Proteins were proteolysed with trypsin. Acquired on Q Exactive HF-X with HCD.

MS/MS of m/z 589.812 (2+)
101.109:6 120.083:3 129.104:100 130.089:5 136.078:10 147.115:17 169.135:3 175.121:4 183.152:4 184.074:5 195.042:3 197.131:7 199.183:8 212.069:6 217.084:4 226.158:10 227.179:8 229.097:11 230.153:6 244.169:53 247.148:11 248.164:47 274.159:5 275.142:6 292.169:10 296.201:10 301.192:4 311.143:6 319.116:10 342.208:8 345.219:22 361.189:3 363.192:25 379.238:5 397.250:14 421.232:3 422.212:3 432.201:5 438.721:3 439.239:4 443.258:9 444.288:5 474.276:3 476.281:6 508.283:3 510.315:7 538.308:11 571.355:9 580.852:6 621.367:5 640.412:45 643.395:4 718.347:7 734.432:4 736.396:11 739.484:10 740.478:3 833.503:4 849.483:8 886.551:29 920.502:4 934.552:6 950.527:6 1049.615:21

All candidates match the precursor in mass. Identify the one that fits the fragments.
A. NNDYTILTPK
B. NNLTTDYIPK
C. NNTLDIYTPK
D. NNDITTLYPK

C: NNTLDIYTPK. Matched b and y ions by option: 5 for A, 5 for B, 9 for C and 5 for D.

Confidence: 99%
Identified fragments: 129.104 [y1-H2O+], 244.169 [y2+], 345.219 [y3+], 147.115 [y1+], 736.396 [y6+], 229.097 [b2+], 226.158 [y2-H2O+], 136.078 [imm. Y], 443.258 [internal TLDI], 342.208 [internal LDI], 849.483 [y7+], 950.527 [y8+], 212.069 [b2-NH3+], 101.109 [imm. K], 621.367 [y5+], 130.089 [y1-NH3+], 508.283 [y4+]